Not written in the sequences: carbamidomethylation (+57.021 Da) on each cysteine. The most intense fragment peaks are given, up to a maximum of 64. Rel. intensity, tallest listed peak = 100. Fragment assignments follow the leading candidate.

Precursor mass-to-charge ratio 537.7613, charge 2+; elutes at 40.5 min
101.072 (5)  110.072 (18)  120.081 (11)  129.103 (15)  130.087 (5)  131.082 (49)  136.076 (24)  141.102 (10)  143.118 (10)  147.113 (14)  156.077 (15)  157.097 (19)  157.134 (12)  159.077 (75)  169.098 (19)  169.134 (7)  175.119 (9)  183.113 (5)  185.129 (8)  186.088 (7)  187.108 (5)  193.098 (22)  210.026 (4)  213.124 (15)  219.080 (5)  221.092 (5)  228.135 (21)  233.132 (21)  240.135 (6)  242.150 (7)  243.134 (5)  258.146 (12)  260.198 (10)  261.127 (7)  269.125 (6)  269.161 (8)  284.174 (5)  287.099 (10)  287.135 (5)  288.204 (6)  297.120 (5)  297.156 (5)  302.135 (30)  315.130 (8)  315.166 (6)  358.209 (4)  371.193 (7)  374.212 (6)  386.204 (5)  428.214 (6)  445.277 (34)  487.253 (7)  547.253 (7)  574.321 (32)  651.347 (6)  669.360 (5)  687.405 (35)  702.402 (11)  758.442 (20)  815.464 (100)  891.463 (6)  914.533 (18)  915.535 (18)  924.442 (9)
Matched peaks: y3 +PAD 302.14, b2 +AM[+15.9949] 219.08
Match: AM[+15.9949]VEALAAPAD (tentative, 60%)

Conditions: This one is from Mus musculus. Sample details: strain: T. gondii ME49 expressing GFP and luciferase; material: bone marrow-derived dendritic cells; treatment: Toxoplasma gondii infection; time: 2 h post-infection. The digest was prepared with trypsin. Note that the data were acquired on Q Exactive HF with HCD fragmentation.